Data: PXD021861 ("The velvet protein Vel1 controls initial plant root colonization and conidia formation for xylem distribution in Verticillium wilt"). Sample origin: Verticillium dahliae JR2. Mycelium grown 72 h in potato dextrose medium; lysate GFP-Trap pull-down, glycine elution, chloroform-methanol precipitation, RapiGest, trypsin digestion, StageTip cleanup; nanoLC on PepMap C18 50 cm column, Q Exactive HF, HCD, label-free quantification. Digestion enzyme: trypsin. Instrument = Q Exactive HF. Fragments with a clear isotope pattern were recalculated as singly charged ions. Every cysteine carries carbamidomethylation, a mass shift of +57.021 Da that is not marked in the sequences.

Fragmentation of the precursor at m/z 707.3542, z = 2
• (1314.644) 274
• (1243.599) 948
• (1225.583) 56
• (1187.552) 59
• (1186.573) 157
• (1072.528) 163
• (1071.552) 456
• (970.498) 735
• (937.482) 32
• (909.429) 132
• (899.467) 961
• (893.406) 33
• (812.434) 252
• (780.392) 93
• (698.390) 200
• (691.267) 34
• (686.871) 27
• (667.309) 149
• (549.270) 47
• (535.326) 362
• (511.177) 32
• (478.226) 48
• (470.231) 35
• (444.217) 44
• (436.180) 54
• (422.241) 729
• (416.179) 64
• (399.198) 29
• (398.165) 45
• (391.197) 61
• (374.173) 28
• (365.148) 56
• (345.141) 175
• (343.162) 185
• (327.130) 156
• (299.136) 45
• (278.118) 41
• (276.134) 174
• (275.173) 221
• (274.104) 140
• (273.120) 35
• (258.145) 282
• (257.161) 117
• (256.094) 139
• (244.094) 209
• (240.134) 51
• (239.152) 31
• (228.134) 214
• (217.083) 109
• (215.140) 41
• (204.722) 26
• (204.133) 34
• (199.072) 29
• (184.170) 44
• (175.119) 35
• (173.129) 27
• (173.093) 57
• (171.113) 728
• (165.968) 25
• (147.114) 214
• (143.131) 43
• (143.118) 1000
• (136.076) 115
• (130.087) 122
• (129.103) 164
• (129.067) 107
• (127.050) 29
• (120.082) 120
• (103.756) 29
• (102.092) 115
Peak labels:
143.118: a2
899.467: y7
1243.599: y11
970.498: y8
422.241: y3
171.113: b2
1071.552: y9
535.326: y4
258.145: y2-NH3
1314.644: y12
812.434: y6
275.173: y2
228.134: b3
147.114: y1
244.094: int. AGD
698.390: y5
343.162: b4
345.141: int. AGDT
276.134: int. FQ
129.103: y1-H2O
1186.573: y10
274.104: int. GDT
256.094: int. GDT-H2O
130.087: y1-NH3
120.082: imm. F
257.161: y2-H2O
136.076: imm. Y
217.083: int. DT
129.067: int. AG
391.197: int. NYL
173.093: int. TA
365.148: int. SNY
1225.583: y11-H2O
273.120: int. ASN
199.072: int. DT-H2O
Candidate peptides:
1. VAGDTASNYLFQK: 0.99
Mods: none
Matched intensity: 84%
Backbone bonds with an ion: 12 of 12
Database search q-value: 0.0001
Measured neutral mass: 1412.694 Da